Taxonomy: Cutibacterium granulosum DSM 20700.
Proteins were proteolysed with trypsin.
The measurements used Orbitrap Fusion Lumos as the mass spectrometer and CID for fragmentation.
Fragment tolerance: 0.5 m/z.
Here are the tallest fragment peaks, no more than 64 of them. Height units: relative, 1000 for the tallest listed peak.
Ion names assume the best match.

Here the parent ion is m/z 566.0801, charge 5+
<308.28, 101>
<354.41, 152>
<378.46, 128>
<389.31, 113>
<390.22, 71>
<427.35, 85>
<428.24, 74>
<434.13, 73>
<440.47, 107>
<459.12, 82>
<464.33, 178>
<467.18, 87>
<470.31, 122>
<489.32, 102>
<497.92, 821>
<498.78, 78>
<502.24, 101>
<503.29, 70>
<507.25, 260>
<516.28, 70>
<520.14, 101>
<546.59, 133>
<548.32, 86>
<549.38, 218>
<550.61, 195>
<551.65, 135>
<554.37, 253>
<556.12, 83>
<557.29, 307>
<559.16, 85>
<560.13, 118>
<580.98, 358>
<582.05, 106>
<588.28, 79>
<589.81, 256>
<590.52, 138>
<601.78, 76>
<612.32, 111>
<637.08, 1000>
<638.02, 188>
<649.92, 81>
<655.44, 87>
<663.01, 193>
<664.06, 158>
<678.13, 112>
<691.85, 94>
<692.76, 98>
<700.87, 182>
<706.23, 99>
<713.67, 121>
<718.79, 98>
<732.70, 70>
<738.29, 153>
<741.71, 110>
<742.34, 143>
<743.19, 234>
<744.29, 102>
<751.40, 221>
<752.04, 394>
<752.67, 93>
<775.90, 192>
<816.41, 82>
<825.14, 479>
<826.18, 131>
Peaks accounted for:
389.31 y3+ +NKK
502.24 y4+ +I
588.28 y9++
637.08 y10++ +P
751.40 y12++ +TQ
825.14 y13++ +F
464.33 b4+
354.41 b6++ +NE
497.92 b9++ +GDD
Proposed peptide: LRGHNEGDDPSFTQPHMYELINKK, very high
Modified residues: none
Chemical formula: C123H188N36O39S
Calculated monoisotopic mass: 2825.3555 Da
Protein: Alpha-ketoglutarate decarboxylase (kgd, U1F1W3)
Position in protein: 779-802
Species: Cutibacterium granulosum